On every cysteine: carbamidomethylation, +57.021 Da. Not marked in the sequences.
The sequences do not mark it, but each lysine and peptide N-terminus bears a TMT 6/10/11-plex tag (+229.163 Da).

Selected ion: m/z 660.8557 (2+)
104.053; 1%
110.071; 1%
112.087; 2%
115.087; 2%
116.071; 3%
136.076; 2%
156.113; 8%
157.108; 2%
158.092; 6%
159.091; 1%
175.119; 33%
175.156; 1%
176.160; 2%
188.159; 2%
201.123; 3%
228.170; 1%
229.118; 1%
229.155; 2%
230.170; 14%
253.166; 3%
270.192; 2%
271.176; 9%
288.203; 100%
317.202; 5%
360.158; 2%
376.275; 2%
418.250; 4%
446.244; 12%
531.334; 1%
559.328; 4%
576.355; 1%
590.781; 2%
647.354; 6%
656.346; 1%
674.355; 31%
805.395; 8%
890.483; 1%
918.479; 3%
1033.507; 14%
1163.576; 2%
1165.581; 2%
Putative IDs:
1) SELDMLDIR [0.99]
PTMs: only the fixed ones
Bonds covered: 8 of 8
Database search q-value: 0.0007
Neutral mass: 1319.697 Da
Order not fixed by the main ion series: none
Peak identities:
m/z 288.203: y2
m/z 175.119: y1
m/z 674.355: b4
m/z 1033.507: b7
m/z 230.170: intact tag
m/z 446.244: b2
m/z 271.176: y2-NH3
m/z 805.395: b5
m/z 158.092: y1-NH3
m/z 647.354: y5
m/z 317.202: b1
m/z 418.250: a2
m/z 559.328: b3
m/z 201.123: internal-LD-CO
m/z 918.479: b6
m/z 157.108: y1-H2O
m/z 112.087: imm(R-NH3)
m/z 270.192: y2-H2O
m/z 360.158: internal-LDM
m/z 229.118: internal-LD
m/z 104.053: imm(M)
m/z 531.334: a3
m/z 656.346: b4-H2O
m/z 890.483: a6

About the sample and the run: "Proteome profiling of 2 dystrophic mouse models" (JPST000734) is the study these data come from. The specimen is from Mus musculus. Sample conditions: strain: C57BL/6 background; material: tibialis anterior muscle; health: mixed: healthy and Duchenne muscular dystrophy models; time: 16 weeks of age; multiplexed genotypes: wild type, mdx, mdx52 (3 mice each); fraction: IEF fraction 16. The proteins were cleaved with trypsin. Precursors were fragmented using HCD; instrument: Q Exactive.